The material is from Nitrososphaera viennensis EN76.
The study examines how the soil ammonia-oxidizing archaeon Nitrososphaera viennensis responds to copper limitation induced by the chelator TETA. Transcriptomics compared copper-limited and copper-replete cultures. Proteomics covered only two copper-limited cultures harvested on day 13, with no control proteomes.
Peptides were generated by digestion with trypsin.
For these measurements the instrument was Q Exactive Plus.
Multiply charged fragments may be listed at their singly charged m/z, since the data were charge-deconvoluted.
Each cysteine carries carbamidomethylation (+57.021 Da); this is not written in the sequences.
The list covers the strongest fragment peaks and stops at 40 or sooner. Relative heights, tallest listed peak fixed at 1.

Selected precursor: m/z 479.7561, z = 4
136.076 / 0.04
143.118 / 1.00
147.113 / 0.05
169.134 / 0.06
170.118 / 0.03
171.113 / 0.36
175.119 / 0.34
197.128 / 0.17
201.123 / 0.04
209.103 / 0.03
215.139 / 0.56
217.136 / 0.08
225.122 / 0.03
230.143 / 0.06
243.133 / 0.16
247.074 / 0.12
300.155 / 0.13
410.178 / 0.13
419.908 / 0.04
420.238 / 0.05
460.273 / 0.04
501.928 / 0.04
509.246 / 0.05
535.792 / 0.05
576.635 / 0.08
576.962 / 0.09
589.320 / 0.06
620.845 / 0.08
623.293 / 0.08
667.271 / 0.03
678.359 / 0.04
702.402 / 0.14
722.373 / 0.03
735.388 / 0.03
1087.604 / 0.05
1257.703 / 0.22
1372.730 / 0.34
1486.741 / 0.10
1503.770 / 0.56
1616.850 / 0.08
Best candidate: AVEIMDAVLTREEQRR [99%]
Elemental formula: C79H138N26O27S
Precursor error: +0.4 ppm
Intensity explained: 81%
Bond coverage: 8 of 15
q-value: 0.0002
From protein: Acetylornithine and succinylornithine aminotransferase (argD1, A0A060HL43)
Protein positions: 375-390
Protein's organism: Nitrososphaera viennensis
Neutral mass: 1914.995 Da
Residues the ladder does not order: A1-V2, A7-V8, L9-E13, Q14-R15
What each peak is:
143.118 a2
1503.770 y12
215.139 internal LT
171.113 b2
175.119 y1
1372.730 y11
1257.703 y10
197.128 internal LT-H2O
243.133 internal EI
300.155 b3
247.074 internal MD
1486.741 y12-NH3
620.845 y10-NH3 2+
1616.850 y13
230.143 y3 2+
535.792 y8-NH3 2+
420.238 y10 3+ isotope
1087.604 y8
501.928 y12 3+
419.908 y10 3+
678.359 y11-NH3 2+
225.122 internal EI-H2O